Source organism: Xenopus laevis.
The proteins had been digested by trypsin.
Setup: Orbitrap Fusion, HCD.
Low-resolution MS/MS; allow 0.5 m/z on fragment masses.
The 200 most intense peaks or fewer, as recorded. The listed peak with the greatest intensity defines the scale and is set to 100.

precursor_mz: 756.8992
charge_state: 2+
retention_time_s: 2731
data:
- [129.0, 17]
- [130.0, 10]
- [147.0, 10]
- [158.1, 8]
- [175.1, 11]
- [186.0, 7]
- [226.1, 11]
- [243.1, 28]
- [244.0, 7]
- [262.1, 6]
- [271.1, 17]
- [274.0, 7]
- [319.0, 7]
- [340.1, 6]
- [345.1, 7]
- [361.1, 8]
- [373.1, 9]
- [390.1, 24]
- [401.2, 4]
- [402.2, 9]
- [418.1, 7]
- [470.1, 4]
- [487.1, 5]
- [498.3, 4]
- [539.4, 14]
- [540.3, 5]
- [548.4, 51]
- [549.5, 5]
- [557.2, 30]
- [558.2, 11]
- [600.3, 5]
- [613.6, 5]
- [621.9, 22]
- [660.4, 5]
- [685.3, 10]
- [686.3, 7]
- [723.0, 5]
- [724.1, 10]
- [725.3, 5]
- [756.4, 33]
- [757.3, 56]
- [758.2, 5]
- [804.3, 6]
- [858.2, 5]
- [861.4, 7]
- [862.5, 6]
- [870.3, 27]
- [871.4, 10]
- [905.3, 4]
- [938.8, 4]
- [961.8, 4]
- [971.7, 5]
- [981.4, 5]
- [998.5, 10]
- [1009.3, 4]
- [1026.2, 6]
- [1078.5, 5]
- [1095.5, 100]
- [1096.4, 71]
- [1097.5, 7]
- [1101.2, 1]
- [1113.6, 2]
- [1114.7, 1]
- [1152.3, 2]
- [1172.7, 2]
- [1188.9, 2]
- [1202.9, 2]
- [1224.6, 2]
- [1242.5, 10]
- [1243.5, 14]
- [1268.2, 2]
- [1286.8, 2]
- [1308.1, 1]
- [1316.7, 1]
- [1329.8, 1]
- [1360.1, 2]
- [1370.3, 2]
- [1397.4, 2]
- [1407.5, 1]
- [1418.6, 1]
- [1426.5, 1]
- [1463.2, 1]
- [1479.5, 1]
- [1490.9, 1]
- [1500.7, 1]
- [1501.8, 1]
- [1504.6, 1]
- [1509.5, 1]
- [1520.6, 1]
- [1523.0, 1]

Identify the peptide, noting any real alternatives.
GGGVFPQNAQPVSVR (confidence 0.99)

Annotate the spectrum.
158.1 -> y1-NH3, 175.1 -> y1, 243.1 -> a4, 271.1 -> b4, 274.0 -> y2, 361.1 -> y3, 390.1 -> a5, 418.1 -> b5, 487.1 -> a6, 539.4 -> y10-H2O²⁺ or y5-H2O, 548.4 -> y10²⁺, 557.2 -> y5, 558.2 -> y5 M+1, 621.9 -> y11²⁺, 685.3 -> y6, 870.3 -> y8, 871.4 -> y8 M+1, 981.4 -> y9-NH3, 998.5 -> y9, 1078.5 -> y10-NH3, 1095.5 -> y10, 1096.4 -> y10 M+1, 1242.5 -> y11

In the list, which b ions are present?
b4 and b5.

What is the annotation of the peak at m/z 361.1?
The ion y3 gives the peak at m/z 361.1; it corresponds to the last 3 residues (SVR), charge 1+.

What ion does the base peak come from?
The peak at m/z 1095.5 comes from y10, that is, the last 10 residues (PQNAQPVSVR), charge 1+.